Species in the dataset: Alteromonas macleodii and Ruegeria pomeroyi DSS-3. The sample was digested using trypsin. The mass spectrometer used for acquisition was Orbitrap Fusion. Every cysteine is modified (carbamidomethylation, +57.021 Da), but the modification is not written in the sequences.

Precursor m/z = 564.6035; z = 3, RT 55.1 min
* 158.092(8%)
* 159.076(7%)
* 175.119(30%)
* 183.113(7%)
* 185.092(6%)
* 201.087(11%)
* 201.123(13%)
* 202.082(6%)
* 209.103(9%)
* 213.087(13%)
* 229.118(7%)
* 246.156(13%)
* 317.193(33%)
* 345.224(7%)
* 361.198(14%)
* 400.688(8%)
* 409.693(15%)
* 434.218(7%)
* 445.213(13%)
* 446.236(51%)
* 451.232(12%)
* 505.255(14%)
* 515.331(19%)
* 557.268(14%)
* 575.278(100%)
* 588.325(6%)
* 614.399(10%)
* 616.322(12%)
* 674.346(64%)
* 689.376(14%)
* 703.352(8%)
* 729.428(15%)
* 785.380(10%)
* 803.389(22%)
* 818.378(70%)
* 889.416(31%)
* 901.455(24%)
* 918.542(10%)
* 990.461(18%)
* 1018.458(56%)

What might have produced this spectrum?
1) FGRPSASDAEVEEAAR (99%)

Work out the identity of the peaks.
158.092 → y1-NH3
159.076 → SA internal
175.119 → y1
185.092 → PS internal
201.087 → AE internal
201.123 → EV-CO internal
229.118 → EV internal
246.156 → y2
317.193 → y3
361.198 → b3
400.688 → b8-H2O++
409.693 → b8++
445.213 → b9++
446.236 → y4
557.268 → y5-H2O
575.278 → y5
588.325 → a6
616.322 → b6
674.346 → y6
703.352 → b7
785.380 → y7-H2O
803.389 → y7
818.378 → b8
889.416 → b9
990.461 → a10
1018.458 → b10

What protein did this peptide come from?
ABC transporter, ATP binding/permease protein (SPO3005, Q5LP45, Ruegeria pomeroyi), residues 496 to 511.

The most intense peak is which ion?
The m/z 575.278 peak is y5, meaning the last 5 residues (EEAAR), charge 1+.